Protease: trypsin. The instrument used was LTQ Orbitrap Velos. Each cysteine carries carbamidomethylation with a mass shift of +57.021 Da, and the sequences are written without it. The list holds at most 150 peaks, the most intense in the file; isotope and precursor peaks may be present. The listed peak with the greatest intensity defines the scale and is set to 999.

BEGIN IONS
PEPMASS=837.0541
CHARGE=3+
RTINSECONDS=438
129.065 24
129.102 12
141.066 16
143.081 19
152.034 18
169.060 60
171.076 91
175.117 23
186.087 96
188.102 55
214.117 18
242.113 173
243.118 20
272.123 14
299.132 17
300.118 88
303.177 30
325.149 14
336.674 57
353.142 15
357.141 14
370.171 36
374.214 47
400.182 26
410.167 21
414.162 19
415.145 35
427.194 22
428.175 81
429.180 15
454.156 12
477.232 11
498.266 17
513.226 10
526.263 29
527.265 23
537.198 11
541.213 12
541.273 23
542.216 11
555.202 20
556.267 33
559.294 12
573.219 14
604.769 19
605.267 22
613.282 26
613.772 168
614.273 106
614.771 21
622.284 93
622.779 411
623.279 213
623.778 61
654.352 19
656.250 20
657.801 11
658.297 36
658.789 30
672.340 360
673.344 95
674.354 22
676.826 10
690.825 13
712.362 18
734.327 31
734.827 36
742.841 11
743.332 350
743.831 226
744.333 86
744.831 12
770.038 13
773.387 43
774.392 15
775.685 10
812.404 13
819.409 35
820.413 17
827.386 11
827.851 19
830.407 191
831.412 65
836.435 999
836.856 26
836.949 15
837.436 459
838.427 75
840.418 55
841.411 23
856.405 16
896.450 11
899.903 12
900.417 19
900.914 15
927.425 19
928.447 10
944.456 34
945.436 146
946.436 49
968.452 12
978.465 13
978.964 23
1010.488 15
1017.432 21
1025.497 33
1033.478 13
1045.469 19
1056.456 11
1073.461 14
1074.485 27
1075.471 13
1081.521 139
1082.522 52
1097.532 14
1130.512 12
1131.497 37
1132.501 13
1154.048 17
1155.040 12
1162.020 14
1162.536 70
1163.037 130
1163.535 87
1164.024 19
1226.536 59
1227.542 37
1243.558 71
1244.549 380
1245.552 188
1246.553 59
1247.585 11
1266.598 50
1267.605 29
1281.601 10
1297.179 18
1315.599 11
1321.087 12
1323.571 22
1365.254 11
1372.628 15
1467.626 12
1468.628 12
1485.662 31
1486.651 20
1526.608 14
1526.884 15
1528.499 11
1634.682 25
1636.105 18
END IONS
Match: GQP[+15.9949]GAQGVKGEP[+15.9949]GAP[+15.9949]GENGTP[+15.9949]GQAGAR
Confidence in the match: 0.75
Lower-ranked matches: none
Precursor neutral mass: 2508.140 Da
What each peak is: 175.117 [y1], 303.177 [y3], 374.214 [y4], 559.294 [y6], 672.340 [y7], 336.674 [y7^2+], 773.387 [y8], 830.407 [y9], 944.456 [y10], 1130.512 [y12], 1243.558 [y13], 622.284 [y13^2+], 657.801 [y14^2+], 742.841 [y16^2+], 1162.536 [y25^2+], 186.087 [b2], 299.132 [b3], 427.194 [b5], 896.450 [b10], 1025.497 [b11], 1266.598 [b14], 812.404 [y9-H2O], 927.425 [y10-NH3], 1056.456 [y11-NH3], 1226.536 [y13-NH3], 613.282 [y13-H2O^2+], 613.772 [y13-NH3^2+], 1467.626 [y16-NH3], 734.327 [y16-NH3^2+], 1033.478 [y22-NH3^2+], 169.060 [b2-NH3], 410.167 [b5-NH3], 242.113 [int. P[+15.9949]GA], 272.123 [int. GTP[+15.9949]], 300.118 [int. GEP[+15.9949]], 357.141 [int. GEP[+15.9949]G], 370.171 [int. QP[+15.9949]GA], 400.182 [int. TP[+15.9949]GQ], 414.162 [int. P[+15.9949]GEN], 526.263 [int. P[+15.9949]GAQGV], 243.118 [int. P[+15.9949]GA isotope], 614.273 [y13-NH3^2+ isotope], 614.771 [y13-NH3^2+ 2nd isotope], 673.344 [y7 isotope], 674.354 [y7 2nd isotope], 734.827 [y16-NH3^2+ isotope], 774.392 [y8 isotope], 831.412 [y9 isotope], 1163.037 [y25^2+ isotope], 1163.535 [y25^2+ 2nd isotope], 1227.542 [y13-NH3 isotope], 1267.605 [b14 isotope], 1468.628 [y16-NH3 isotope]